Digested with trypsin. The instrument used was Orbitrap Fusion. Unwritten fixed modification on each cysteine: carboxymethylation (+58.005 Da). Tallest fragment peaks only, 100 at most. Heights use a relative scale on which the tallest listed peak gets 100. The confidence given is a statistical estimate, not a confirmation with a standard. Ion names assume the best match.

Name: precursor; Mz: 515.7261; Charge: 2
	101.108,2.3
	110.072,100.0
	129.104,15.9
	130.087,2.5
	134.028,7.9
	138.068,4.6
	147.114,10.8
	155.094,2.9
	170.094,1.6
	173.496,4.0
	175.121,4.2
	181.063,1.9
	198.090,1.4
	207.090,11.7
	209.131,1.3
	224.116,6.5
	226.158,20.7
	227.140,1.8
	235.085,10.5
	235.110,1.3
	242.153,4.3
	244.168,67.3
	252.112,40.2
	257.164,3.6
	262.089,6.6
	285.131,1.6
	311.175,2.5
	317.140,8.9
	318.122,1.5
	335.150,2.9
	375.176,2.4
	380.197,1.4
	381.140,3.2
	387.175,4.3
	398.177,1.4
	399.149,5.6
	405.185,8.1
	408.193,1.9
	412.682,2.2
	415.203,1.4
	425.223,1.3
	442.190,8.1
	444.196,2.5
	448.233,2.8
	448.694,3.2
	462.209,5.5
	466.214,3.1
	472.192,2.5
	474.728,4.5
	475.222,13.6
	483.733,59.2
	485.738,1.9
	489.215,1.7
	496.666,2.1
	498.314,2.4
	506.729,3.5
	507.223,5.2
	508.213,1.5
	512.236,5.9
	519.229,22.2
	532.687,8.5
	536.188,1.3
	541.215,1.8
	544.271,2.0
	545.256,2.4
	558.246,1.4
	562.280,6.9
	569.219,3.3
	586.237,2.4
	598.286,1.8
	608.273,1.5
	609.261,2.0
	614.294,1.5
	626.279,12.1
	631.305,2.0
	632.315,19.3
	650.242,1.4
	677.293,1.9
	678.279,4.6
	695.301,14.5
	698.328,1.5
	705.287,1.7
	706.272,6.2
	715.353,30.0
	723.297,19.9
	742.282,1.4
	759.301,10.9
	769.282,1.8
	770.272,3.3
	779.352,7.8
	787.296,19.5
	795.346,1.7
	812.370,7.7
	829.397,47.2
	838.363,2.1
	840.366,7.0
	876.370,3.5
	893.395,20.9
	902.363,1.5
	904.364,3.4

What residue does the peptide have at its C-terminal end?
Lysine, written K.

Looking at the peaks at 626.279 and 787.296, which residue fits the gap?
Observed 161.017, residue mass 161.015, matched to cysteine (C) with carboxymethylation.

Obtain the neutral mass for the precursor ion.
M = (m/z − 1.00728) × 2 = 1029.438 Da.

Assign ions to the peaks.
110.072: H immonium
244.168: y2
483.733: p-64(2+)
829.397: y8-64
252.112: b2
715.353: y7-64
519.229: y5
893.395: y8
226.158: y2-18
723.297: b7-64
787.296: b7
632.315: y6
129.104: y1-18
626.279: b6
759.301: a7
147.114: y1
235.085: b2-17
405.185: y3
779.352: y7
562.280: b6-64
262.089: int(NM(ox))
224.116: a2
512.236: b4
399.149: b3
462.209: y4
507.223: p-17(2+)
387.175: y3-18
876.370: y8-17
506.729: p-18(2+)
770.272: b7-17
381.140: b3-18
335.150: b3-64
448.233: b4-64
130.087: y1-17
444.196: y4-18
375.176: int(NM(ox)L)
101.108: K immonium
769.282: b7-18
227.140: y2-17
598.286: a6
285.131: b5(2+)
608.273: b6-18

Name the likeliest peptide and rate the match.
HNM(ox)LGGCPK - 99%

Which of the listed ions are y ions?
y1, y2, y3, y4, y5, y6, y7 and y8.

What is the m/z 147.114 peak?
m/z 147.114, ion y1, the last residue (K), charge 1+.

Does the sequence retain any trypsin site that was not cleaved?
Missed sites: 0.

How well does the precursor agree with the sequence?
The calculated m/z is 515.7259, so the error is +0.4 ppm.